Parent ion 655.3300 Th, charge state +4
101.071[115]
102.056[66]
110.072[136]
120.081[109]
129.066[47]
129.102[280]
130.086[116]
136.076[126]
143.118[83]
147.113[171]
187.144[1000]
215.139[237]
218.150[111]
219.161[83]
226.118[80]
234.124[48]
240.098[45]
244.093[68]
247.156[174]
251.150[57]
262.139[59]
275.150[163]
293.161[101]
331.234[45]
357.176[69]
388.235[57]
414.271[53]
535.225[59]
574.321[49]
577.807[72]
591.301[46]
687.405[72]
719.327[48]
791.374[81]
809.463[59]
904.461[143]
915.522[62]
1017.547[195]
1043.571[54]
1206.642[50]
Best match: TLEQTGHVSSEN[Deamidated]KYQDILNEIAK (about even); TLEQ[Deamidated]TGHVSSENKYQDILNEIAK (less likely)
The peaks do not settle the modification site.
Protein match: Ras GTPase-activating-like protein IQGAP2 (IQGAP2, Q13576) | Protein positions: 1380-1402 | Organism: Homo sapiens | Observed mass: 2617.291 Da
Assigned peaks (best match):
101.071[115] [imm(Q)]
102.056[66] [imm(E)]
110.072[136] [imm(H)]
120.081[109] [n/a]
129.066[47] [n/a]
129.102[280] [y1-H2O]
130.086[116] [y1-NH3]
136.076[126] [imm(Y)]
143.118[83] [n/a]
147.113[171] [y1]
187.144[1000] [a2]
215.139[237] [b2]
218.150[111] [y2]
219.161[83] [n/a]
226.118[80] [n/a]
234.124[48] [n/a]
240.098[45] [n/a]
244.093[68] [internal-QD]
247.156[174] [n/a]
251.150[57] [n/a]
262.139[59] [n/a]
275.150[163] [n/a]
293.161[101] [n/a]
331.234[45] [y3]
357.176[69] [internal-QDI]
388.235[57] [n/a]
414.271[53] [n/a]
535.225[59] [n/a]
574.321[49] [y5]
577.807[72] [n/a]
591.301[46] [n/a]
687.405[72] [y6]
719.327[48] [n/a]
791.374[81] [n/a]
809.463[59] [n/a]
904.461[143] [n/a]
915.522[62] [y8]
1017.547[195] [n/a]
1043.571[54] [y9]
1206.642[50] [y10]

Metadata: Species: Homo sapiens. Recorded for this sample: material: ejaculated spermatozoa. For digestion, trypsin was used. Fragmentation was carried out by HCD.